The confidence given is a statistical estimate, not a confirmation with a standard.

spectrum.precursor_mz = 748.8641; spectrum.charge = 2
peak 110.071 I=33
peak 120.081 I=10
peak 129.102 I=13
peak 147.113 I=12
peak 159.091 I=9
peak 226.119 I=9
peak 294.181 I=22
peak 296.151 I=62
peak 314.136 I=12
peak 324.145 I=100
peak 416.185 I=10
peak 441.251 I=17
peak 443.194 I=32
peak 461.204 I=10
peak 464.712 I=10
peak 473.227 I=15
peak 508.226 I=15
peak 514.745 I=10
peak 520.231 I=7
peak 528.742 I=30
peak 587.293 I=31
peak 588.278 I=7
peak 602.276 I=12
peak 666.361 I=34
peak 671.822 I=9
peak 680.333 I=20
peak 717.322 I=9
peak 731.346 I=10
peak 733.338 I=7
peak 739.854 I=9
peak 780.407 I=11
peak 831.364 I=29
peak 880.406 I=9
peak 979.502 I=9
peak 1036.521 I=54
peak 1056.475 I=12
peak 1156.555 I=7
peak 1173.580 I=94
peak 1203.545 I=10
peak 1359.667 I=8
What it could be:
* HWHGAQNPQFFK	0.99
Modifications: none
Chemical formula: C71H93N21O16
Cleavages seen: 10 of 11
Organism: Akkermansia muciniphila
Measured neutral mass: 1495.714 Da
Residues the ladder does not order: A5-Q6
Ions assigned:
peak 110.071 I=33 (H immonium)
peak 120.081 I=10 (F immonium)
peak 129.102 I=13 (y1-18)
peak 147.113 I=12 (y1)
peak 159.091 I=9 (W immonium)
peak 226.119 I=9 (int(PQ))
peak 294.181 I=22 (y2)
peak 296.151 I=62 (a2)
peak 314.136 I=12 (unassigned)
peak 324.145 I=100 (b2)
peak 416.185 I=10 (b7^2)
peak 441.251 I=17 (y3)
peak 443.194 I=32 (b3-18)
peak 461.204 I=10 (b3)
peak 464.712 I=10 (b8^2)
peak 473.227 I=15 (unassigned)
peak 508.226 I=15 (unassigned)
peak 514.745 I=10 (unassigned)
peak 520.231 I=7 (b9-17^2)
peak 528.742 I=30 (b9^2)
peak 587.293 I=31 (y10^2)
peak 588.278 I=7 (unassigned)
peak 602.276 I=12 (b10^2)
peak 666.361 I=34 (y5)
peak 671.822 I=9 (y11-17^2)
peak 680.333 I=20 (y11^2)
peak 717.322 I=9 (b6)
peak 731.346 I=10 (unassigned)
peak 733.338 I=7 (unassigned)
peak 739.854 I=9 (prec-18^2)
peak 780.407 I=11 (y6)
peak 831.364 I=29 (b7)
peak 880.406 I=9 (unassigned)
peak 979.502 I=9 (y8)
peak 1036.521 I=54 (y9)
peak 1056.475 I=12 (b9)
peak 1156.555 I=7 (y10-17)
peak 1173.580 I=94 (y10)
peak 1203.545 I=10 (b10)
peak 1359.667 I=8 (y11)

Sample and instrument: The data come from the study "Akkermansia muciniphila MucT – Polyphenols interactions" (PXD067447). The sample material stems from Akkermansia muciniphila ATCC BAA-835. Recorded for this sample: strain: MucT (ATCC BAA-835); material: cells; medium: basal medium; treatment: vehicle control; time: 12 h. The protease used was trypsin. The instrument in this experiment was Orbitrap Exploris 480; ions were fragmented by HCD.